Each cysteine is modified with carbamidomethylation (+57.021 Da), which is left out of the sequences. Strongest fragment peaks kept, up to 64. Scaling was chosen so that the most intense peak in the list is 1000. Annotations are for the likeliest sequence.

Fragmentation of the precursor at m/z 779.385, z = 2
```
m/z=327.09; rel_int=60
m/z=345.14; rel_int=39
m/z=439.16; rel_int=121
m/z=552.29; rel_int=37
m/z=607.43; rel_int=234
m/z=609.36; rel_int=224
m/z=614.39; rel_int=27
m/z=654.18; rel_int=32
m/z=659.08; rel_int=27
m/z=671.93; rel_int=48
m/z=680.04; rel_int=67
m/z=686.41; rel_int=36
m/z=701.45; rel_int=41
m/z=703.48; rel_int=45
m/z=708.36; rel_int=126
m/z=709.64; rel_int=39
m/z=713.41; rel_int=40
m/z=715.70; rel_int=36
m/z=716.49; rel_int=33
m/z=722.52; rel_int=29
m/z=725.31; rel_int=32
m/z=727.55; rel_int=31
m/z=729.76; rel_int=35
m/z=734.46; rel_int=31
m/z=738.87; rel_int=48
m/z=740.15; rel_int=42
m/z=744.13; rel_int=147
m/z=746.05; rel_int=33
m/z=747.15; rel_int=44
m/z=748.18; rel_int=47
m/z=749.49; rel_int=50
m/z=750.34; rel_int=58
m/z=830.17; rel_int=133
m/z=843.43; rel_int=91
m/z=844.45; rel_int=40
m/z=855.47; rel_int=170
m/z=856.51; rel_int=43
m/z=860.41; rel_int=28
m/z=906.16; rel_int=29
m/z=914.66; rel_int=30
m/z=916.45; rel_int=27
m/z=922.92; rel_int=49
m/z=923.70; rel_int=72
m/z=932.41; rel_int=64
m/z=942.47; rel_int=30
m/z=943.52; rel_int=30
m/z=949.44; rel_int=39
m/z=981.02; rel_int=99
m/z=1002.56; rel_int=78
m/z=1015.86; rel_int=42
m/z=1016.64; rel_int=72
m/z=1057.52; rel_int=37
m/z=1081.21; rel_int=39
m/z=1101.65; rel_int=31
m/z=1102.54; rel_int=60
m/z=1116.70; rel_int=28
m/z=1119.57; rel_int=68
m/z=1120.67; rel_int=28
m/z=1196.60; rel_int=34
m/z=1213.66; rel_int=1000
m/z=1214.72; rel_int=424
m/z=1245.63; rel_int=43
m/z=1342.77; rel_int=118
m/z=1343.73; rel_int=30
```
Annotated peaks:
mz,ion
327.09,b3-H2O
345.14,b3
439.16,y3
552.29,y4
607.43,y10++
609.36,y5
671.93,y11++
708.36,y6
722.52,y12++
855.47,y7
856.51,y7 13C
932.41,b8-NH3
949.44,b8
1002.56,y8
1101.65,b10-H2O
1102.54,b10-NH3
1116.70,y9
1119.57,b10
1120.67,b10 13C
1196.60,y10-NH3
1213.66,y10
1214.72,y10 13C
1342.77,y11
1343.73,y11 13C
Match: NTEPNFFVGIYEK [99%]
Molecular formula: C73H104N16O22 | Theoretical neutral mass: 1556.7511 Da | Share of listed intensity explained: 62% | Backbone bonds with an ion: 10 of 12 | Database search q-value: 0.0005 | Protein's organism: Mesomycoplasma hyopneumoniae | Precursor neutral mass: 1556.755 Da | Residues whose order the peaks leave open: Y11-K13

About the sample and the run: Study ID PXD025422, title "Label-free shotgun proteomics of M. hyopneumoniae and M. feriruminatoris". The study's record names Mesomycoplasma hyopneumoniae 232 and Mycoplasma feriruminatoris. Recorded for this sample: strain: 232; material: cells; medium: Hayflick medium without glucose with 0.5% sodium pyruvate; time: 48 h growth. Cleaved with trypsin. Measured on LTQ Orbitrap Velos (CID). MS2 resolution: low (0.5 m/z tolerance).